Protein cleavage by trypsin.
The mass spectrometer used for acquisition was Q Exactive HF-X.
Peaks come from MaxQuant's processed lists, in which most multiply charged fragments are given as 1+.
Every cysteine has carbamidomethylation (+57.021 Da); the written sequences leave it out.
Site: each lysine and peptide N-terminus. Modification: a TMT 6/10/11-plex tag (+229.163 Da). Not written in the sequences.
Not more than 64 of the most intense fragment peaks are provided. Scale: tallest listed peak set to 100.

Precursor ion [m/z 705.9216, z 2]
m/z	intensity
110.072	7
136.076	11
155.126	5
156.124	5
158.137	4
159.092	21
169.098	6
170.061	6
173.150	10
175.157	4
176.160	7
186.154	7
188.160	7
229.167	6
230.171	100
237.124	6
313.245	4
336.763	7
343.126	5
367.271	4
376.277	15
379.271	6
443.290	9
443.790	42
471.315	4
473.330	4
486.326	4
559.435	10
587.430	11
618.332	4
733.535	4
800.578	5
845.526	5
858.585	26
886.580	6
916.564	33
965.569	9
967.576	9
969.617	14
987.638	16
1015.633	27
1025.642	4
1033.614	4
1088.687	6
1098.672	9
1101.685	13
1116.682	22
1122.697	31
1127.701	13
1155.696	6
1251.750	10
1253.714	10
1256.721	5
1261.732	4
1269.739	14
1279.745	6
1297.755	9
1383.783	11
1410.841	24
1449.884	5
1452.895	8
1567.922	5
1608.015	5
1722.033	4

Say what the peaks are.
imm(Y) 136.076
cleaved tag 230.171
b4 845.526
b5 916.564
a6 987.638
b6 1015.633
a7 1088.687
b7-H2O 1098.672
b7 1116.682
a8 1251.750
b8-H2O 1261.732
b8 1279.745
precursor 1410.841

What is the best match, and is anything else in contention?
NSKGAVTYI
Estimated probability: 98%

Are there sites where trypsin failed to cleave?
Yes: after K3 (1 in all).

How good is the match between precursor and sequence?
With a calculated m/z of 705.9215, the error comes to +0.2 ppm.

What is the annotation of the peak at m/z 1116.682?
The identity of the m/z 1116.682 peak is b7: the first 7 residues (NSKGAVT), charge 1+.